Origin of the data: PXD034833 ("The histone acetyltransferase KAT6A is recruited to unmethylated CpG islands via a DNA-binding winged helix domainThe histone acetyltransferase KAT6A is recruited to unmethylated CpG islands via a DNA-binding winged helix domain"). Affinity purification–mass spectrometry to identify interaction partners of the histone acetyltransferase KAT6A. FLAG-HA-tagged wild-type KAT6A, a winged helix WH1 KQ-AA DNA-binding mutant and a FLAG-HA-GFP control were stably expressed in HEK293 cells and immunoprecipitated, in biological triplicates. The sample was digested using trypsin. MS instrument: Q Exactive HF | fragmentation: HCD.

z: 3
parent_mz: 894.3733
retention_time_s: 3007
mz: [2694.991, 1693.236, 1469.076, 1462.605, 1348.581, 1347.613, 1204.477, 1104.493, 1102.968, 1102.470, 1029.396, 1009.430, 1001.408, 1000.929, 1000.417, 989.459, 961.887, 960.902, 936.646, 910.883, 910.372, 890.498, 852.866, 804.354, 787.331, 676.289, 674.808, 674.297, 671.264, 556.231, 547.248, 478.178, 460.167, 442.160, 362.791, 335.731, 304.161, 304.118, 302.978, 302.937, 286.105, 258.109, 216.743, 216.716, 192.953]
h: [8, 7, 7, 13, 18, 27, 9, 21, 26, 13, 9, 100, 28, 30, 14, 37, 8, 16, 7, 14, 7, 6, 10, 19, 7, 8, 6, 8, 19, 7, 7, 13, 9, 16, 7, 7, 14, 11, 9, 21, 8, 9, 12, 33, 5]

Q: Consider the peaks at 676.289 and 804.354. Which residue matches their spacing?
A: The gap amounts to 128.065; the matching residue is glutamine (Q) at residue mass 128.059.

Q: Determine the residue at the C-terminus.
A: Arginine, symbol R.

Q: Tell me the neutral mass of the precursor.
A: Neutral mass: 2680.098 Da; formula: (m/z − 1.00728) × 3.

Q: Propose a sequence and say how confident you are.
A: SSTSDWPTDNQDGWDGKQENEER - secure

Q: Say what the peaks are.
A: y17^2 at 1009.430 | y8 at 989.459 | y18^2 M+1 at 1102.968 | y9 at 1104.493 | PTDNQD internal at 671.264 | y6 at 804.354 | y16^2 at 960.902 | y2 at 304.161 | y17-H2O^2 at 1000.417 | y12 at 1462.605 | b5 at 478.178 | y18^2 at 1102.470 | y14^2 at 852.866 | b3-H2O at 258.109 | b5-H2O at 460.167 | y11^2 at 674.297 | y5 at 676.289 | y4 at 547.248 | y6-NH3 at 787.331 | y15^2 at 910.372

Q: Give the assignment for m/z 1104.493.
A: m/z 1104.493, ion y9, the last 9 residues (DGKQENEER), charge 1+.

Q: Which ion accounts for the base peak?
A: The peak at m/z 1009.430 belongs to y17^2, i.e. the last 17 residues (PTDNQDGWDGKQENEER), charge 2+.

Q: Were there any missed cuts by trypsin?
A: No cut occurred after K17, so the count is 1.